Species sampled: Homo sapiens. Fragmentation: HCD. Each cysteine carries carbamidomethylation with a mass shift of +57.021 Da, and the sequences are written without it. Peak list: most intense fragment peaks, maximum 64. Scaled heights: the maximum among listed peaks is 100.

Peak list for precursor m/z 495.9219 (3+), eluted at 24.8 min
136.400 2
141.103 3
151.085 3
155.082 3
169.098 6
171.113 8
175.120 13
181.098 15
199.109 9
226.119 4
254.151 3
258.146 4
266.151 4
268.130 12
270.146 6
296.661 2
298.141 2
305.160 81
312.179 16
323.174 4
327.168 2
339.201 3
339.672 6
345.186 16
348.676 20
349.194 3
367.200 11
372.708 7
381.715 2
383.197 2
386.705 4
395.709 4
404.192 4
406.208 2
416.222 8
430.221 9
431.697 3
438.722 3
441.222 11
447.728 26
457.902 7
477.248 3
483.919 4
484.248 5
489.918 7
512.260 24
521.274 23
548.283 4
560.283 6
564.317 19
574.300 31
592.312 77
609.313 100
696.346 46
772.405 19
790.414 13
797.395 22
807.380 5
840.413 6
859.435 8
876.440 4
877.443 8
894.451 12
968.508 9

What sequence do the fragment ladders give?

Neutral precursor mass: 1484.744 Da, from m/z 495.9219 at charge 3+.

With water plus a proton (19.018) as the starting point, the y ladder from the C-terminus reads:
y1 175.120: +156.102 = R
y2 312.179: +137.059 = H
y3 441.222: +129.043 = E
y4 512.260: +71.038 = A
y5 609.313: +97.053 = P
y6 696.346: +87.033 = S
y7 797.395: +101.049 = T
y8 894.451: +97.056 = P
From the final y ion to the whole peptide (MH+): 591.30 = a gap, left open

Starting from a proton (1.007), the b series reads from the N-terminus:
b? 266.151: +265.144 = a gap consistent with H + K
b? 367.200: +101.049 = T
b? 521.274: +154.074 = a gap consistent with G + P
b? 592.312: +71.038 = A
b? 790.414: +198.102 = a gap consistent with P + T
b? 877.443: +87.029 = S

So far the sequence reads {265.144}T{154.074}APTSPAEHR, with masses in place of the unread parts.

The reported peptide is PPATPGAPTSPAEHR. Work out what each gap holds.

- PPA: calculated 265.143, observed 265.144
- PG: calculated 154.074, observed 154.074
Peptide mass: 1484.737 Da (calculated).

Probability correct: 0.99
Peak identities:
  141.103 PA-CO internal
  155.082 PG internal
  169.098 PA internal
  171.113 TP-CO internal
  175.120 y1
  181.098 TP-H2O internal
  199.109 TP internal
  226.119 PGA internal
  266.151 b3
  270.146 PAT internal
  298.141 PAE internal
  305.160 y5++
  312.179 y2
  323.174 PGAP internal
  327.168 ATPG internal
  339.672 y6-H2O++
  348.676 y6++
  367.200 b4
  383.197 PTSP internal
  438.722 y8-H2O++
  441.222 y3
  447.728 y8++
  489.918 prec-H2O+++
  512.260 y4
  521.274 b6
  560.283 y11++
  564.317 a7
  574.300 b7-H2O
  592.312 b7
  609.313 y5
  696.346 y6
  772.405 b9-H2O
  790.414 b9
  797.395 y7
  859.435 b10-H2O
  876.440 y8-H2O
  877.443 b10
  894.451 y8